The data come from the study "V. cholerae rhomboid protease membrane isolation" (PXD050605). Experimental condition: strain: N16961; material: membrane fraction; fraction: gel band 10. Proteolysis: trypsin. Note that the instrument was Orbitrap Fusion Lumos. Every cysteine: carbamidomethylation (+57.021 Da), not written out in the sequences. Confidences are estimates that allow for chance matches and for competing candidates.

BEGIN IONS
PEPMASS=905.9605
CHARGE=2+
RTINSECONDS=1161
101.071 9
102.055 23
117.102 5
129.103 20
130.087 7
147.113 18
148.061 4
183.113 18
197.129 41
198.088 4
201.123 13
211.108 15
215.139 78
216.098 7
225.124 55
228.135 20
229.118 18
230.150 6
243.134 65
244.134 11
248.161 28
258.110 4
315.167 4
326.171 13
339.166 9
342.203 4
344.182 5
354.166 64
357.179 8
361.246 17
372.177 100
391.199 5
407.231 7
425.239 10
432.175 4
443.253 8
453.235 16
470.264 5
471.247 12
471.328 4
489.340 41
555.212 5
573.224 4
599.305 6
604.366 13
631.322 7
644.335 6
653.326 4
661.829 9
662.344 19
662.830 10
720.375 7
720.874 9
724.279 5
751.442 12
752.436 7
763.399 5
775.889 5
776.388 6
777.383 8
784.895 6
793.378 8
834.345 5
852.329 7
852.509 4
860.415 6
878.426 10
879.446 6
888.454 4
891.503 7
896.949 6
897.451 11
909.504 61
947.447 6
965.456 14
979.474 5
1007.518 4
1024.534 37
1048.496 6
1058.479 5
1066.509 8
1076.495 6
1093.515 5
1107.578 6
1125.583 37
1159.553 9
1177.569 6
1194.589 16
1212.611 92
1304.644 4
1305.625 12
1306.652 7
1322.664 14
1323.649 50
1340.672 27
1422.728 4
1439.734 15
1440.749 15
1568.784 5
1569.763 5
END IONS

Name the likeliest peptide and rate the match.
ELEVQSTDGTFDKLTK - almost certain, 99%

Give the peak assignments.
147.113 is y(1), 248.161 is y(2), 361.246 is y(3), 489.340 is y(4), 604.366 is y(5), 751.442 is y(6), 909.504 is y(8), 1024.534 is y(9), 1125.583 is y(10), 1212.611 is y(11), 1340.672 is y(12), 1439.734 is y(13), 720.375 is y(13)(2+), 1568.784 is y(14), 784.895 is y(14)(2+), 243.134 is b(2), 372.177 is b(3), 471.247 is b(4), 599.305 is b(5), 129.103 is y(1)-H2O, 130.087 is y(1)-NH3, 230.150 is y(2)-H2O, 471.328 is y(4)-H2O, 891.503 is y(8)-H2O, 1107.578 is y(10)-H2O, 1322.664 is y(12)-H2O, 1323.649 is y(12)-NH3, 661.829 is y(12)-H2O(2+), 775.889 is y(14)-H2O(2+), 776.388 is y(14)-NH3(2+), 225.124 is b(2)-H2O, 354.166 is b(3)-H2O, 453.235 is b(4)-H2O, 102.055 is a(1), 215.139 is a(2), 344.182 is a(3), 443.253 is a(4), 896.949 is precursor-H2O(2+), 897.451 is precursor-NH3(2+), 198.088 is int(QS-H2O), 201.123 is int(EV-CO), 211.108 is int(EV-H2O), 216.098 is int(QS), 228.135 is int(VQ), 229.118 is int(EV), 315.167 is int(VQS), 339.166 is int(EVQ-H2O), 342.203 is int(LEV), 357.179 is int(EVQ), 391.199 is int(FDK), 432.175 is int(QSTD), 470.264 is int(LEVQ), 101.071 is immonium Q, 720.874 is y(13)(2+)+i, 1440.749 is y(13)+i

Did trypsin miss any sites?
1, after K13.

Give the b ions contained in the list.
b2, b3, b4 and b5.